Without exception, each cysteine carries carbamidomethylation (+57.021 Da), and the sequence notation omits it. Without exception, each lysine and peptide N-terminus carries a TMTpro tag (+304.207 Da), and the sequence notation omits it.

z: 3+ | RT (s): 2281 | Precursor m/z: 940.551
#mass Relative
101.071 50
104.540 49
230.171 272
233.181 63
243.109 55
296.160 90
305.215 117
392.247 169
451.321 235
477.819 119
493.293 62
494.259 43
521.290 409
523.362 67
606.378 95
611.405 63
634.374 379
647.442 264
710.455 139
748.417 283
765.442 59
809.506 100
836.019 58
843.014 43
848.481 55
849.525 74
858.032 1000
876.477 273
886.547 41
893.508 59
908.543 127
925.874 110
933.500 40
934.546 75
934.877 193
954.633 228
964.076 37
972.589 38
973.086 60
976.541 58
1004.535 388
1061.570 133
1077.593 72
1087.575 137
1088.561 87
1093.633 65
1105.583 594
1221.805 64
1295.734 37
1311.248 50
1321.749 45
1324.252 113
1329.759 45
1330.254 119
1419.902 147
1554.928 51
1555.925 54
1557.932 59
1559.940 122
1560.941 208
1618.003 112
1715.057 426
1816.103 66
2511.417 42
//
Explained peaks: 101.07 -> immonium Q; 243.11 -> int(NQ); 296.16 -> int(TPP); 305.22 -> whole tag; 392.25 -> b_1; 451.32 -> y_1; 477.82 -> y_6++; 493.29 -> a_2; 494.26 -> int(PPTPT); 521.29 -> b_2; 606.38 -> a_3; 611.41 -> y_8++; 634.37 -> b_3; 647.44 -> y_3; 710.46 -> y_10++; 748.42 -> b_4; 809.51 -> y_12++; 848.48 -> a_5; 849.53 -> y_13-NH3++; 858.03 -> y_13++; 876.48 -> b_5; 933.50 -> b_14++; 934.55 -> parent-H2O+++; 934.88 -> parent-NH3+++; 954.63 -> y_6; 964.08 -> y_15-NH3++; 972.59 -> y_15++; 973.09 -> y_15++ 13C; 976.54 -> a_6; 1004.54 -> b_6; 1077.59 -> a_7; 1087.58 -> b_7-H2O; 1088.56 -> b_7-NH3; 1093.63 -> y_17++; 1105.58 -> b_7; 1221.81 -> y_8; 1419.90 -> y_10; 1618.00 -> y_12; 1715.06 -> y_13; 1816.10 -> y_14
Ranked matches: {"SEINQQTPPTPTPR[Methyl]PPLPVK": 0.90}
Mods: methylation on R14
Monoisotopic mass: 2818.6202 Da
From protein: Phosphatidylinositol 3,4,5-trisphosphate 5-phosphatase 1 (INPP5D, Q92835)
Location: 1127-1146
Precursor neutral mass: 2818.631 Da
Order taken from the database: P9-T10, P11-T12, P13-R14, P15-L17, P18-V19

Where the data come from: The analysed material came from Homo sapiens. Sample conditions: material: cells; health: childhood B cell precursor acute lymphoblastic leukemia; extract: soluble protein after heat treatment; fraction: 57. Proteins were subjected to digestion with trypsin. Instrument: Q Exactive HF (fragmentation by HCD).